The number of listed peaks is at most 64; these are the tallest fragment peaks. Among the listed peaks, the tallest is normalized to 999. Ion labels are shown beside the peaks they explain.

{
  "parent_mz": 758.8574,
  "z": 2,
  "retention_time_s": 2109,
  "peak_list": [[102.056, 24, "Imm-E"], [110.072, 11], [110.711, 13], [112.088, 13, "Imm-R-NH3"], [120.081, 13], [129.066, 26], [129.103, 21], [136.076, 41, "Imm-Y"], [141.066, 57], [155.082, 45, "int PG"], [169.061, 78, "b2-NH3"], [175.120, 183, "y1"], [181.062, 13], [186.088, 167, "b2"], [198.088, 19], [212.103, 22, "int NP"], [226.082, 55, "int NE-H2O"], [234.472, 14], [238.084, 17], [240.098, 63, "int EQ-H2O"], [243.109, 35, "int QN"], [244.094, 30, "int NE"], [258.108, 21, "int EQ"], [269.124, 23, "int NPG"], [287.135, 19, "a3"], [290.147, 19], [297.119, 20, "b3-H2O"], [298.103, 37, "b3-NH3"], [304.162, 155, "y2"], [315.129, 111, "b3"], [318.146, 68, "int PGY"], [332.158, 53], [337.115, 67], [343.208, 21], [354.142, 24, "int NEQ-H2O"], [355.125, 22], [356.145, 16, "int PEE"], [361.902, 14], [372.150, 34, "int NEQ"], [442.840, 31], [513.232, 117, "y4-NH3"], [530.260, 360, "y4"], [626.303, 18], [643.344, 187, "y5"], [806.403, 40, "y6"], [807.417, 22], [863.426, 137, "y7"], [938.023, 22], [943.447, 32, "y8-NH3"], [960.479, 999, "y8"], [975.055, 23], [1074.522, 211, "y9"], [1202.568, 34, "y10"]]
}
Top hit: ANEQNPGYLPEER
Confidence in the match: high
Calculated monoisotopic mass: 1515.6954 Da | Precursor error: +3.2 ppm | Matched intensity: 87% | Cleavages seen: 10 of 12 | Source protein: Exodeoxyribonuclease III (Xth) (HMPREF9195_01815, A0AA87TEE0) | Position in protein: 200-212 | Observed mass: 1515.700 Da

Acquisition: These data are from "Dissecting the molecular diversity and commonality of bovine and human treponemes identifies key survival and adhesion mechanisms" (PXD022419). Recorded for this sample: organism: Treponema sp. T19; material: cell pellet. The protein sample was treated with trypsin for digestion. Instrument: Q Exactive.